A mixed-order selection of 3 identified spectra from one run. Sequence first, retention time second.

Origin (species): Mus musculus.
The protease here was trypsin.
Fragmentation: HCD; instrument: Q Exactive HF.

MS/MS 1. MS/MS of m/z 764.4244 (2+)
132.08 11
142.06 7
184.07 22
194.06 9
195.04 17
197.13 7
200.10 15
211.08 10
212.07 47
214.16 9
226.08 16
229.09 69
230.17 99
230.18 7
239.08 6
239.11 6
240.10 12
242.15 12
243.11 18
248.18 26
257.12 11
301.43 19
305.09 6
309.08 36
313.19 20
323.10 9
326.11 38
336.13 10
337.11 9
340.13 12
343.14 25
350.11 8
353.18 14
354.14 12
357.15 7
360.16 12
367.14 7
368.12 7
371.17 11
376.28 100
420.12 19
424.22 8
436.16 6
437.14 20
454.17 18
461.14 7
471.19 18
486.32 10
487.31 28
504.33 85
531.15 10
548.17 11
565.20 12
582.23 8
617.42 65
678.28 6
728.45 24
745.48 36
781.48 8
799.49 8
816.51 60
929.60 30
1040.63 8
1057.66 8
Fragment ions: 200.10 is internal AQ; 211.08 is b2-H2O; 212.07 is b2-NH3; 214.16 is internal QL-CO; 229.09 is b2; 230.17 is whole tag; 242.15 is internal QL; 243.11 is internal NQ; 257.12 is internal QQ; 313.19 is internal QLA; 326.11 is b3-NH3; 343.14 is b3; 357.15 is internal NNQ; 371.17 is internal NQQ; 376.28 is y1; 454.17 is b4-NH3; 471.19 is b4; 486.32 is y2-H2O; 487.31 is y2-NH3; 504.33 is y2; 582.23 is b5-NH3; 617.42 is y3; 728.45 is y4-NH3; 745.48 is y4; 799.49 is y5-NH3; 816.51 is y5; 929.60 is y6; 1040.63 is y7-NH3; 1057.66 is y7
Putative IDs:
#1 NNNQQLAQLQK(+229.16)	very high, 99%
Recorded at 31.1 min

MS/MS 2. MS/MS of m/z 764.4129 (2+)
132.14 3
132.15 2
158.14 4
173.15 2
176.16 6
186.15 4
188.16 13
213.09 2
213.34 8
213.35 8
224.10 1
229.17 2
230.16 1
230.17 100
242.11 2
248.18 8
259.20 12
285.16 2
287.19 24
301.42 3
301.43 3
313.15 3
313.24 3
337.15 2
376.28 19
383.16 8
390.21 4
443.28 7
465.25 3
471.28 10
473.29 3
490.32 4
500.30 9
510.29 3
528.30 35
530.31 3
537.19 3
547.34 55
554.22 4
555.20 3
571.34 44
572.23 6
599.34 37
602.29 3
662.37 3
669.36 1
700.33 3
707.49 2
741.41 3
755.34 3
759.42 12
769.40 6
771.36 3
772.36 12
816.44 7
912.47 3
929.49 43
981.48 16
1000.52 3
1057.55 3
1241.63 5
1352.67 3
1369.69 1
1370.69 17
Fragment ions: 213.09 is internal PD; 224.10 is internal PSG-H2O; 230.17 is whole tag; 242.11 is internal PSG; 259.20 is a1; 287.19 is b1; 313.15 is internal PSGA; 376.28 is y1; 383.16 is internal P(+15.99)GPD; 443.28 is a3; 465.25 is y7^2; 471.28 is b3; 473.29 is y2-NH3; 490.32 is y2; 500.30 is a4; 510.29 is b4-H2O; 528.30 is b4; 530.31 is y3-NH3; 547.34 is y3; 554.22 is internal P(+15.99)GPDGN; 571.34 is a5; 599.34 is b5; 662.37 is y4; 741.41 is y5-H2O; 759.42 is y5; 769.40 is b7; 816.44 is y6; 912.47 is y7-NH3; 929.49 is y7; 981.48 is b9; 1000.52 is y8; 1057.55 is y9; 1241.63 is y11
Putative IDs:
#1 (+229.16)-GPSGAP(+15.99)GPDGNK(+229.16)	high, 90%
Recorded at 20.6 min

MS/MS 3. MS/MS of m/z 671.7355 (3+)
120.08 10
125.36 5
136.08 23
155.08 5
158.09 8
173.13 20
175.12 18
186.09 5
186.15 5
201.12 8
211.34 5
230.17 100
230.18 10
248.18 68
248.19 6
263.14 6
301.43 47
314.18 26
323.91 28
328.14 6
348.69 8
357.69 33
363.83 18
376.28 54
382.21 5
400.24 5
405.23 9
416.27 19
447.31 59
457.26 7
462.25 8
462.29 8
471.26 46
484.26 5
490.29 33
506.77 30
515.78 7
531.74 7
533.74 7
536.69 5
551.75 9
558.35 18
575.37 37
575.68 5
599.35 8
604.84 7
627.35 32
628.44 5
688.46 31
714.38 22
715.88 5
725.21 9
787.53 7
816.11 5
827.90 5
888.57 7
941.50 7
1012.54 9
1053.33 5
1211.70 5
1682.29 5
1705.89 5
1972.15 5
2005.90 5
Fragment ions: 136.08 is imm(Y); 158.09 is internal NA-CO; 173.13 is internal SL-CO; 186.09 is internal NA; 201.12 is internal SL; 230.17 is whole tag; 314.18 is b3^2; 348.69 is b4-H2O^2; 357.69 is b4^2; 376.28 is y1; 405.23 is b5-H2O^2; 447.31 is y2; 462.25 is b6-H2O^2; 462.29 is a2; 471.26 is b6^2; 490.29 is b2; 506.77 is b7^2; 558.35 is y3-NH3; 575.37 is y3; 599.35 is a3; 604.84 is b9-H2O^2; 627.35 is b3; 688.46 is y4; 714.38 is b4; 787.53 is y5; 888.57 is y6; 941.50 is b6; 1012.54 is b7
Putative IDs:
#1 (+229.16)-PYHSLNAITVLQAK(+229.16)	very high, 99%
Recorded at 71.8 min